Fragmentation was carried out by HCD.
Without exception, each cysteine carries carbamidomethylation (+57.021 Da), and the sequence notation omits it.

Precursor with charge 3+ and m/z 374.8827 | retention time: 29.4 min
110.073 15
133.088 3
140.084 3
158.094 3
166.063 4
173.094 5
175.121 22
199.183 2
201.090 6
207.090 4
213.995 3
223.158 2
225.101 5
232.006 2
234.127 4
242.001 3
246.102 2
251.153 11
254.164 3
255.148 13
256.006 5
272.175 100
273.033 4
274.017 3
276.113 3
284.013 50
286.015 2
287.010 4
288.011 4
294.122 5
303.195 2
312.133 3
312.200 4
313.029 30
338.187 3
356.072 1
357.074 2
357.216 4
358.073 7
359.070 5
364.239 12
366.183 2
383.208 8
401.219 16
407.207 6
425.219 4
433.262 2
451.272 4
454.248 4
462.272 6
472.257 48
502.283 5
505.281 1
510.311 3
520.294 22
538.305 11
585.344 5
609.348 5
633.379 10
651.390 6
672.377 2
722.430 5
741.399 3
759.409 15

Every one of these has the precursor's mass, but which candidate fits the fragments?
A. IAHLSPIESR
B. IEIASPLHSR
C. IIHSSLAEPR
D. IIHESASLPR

C: IIHSSLAEPR. b and y ions matched to peaks: 3 for A, 3 for B, 13 for C and 5 for D.

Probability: 0.98
Peak identities: 110.073 -> immonium H, 158.094 -> y1-NH3, 173.094 -> internal-AE-CO, 175.121 -> y1, 199.183 -> a2, 201.090 -> internal-AE, 207.090 -> internal-HS-H2O, 223.158 -> internal-IH-CO, 225.101 -> internal-HS, 251.153 -> internal-IH, 254.164 -> y2-H2O, 255.148 -> y2-NH3, 272.175 -> y2, 294.122 -> internal-HSS-H2O, 312.133 -> internal-HSS, 338.187 -> internal-IHS, 364.239 -> b3, 383.208 -> y3-H2O, 401.219 -> y3, 425.219 -> internal-IHSS, 433.262 -> b4-H2O, 451.272 -> b4, 454.248 -> y4-H2O, 472.257 -> y4, 505.281 -> y9++, 510.311 -> a5, 520.294 -> b5-H2O, 538.305 -> b5, 585.344 -> y5, 633.379 -> b6-H2O, 651.390 -> b6, 672.377 -> y6, 722.430 -> b7, 741.399 -> y7-H2O, 759.409 -> y7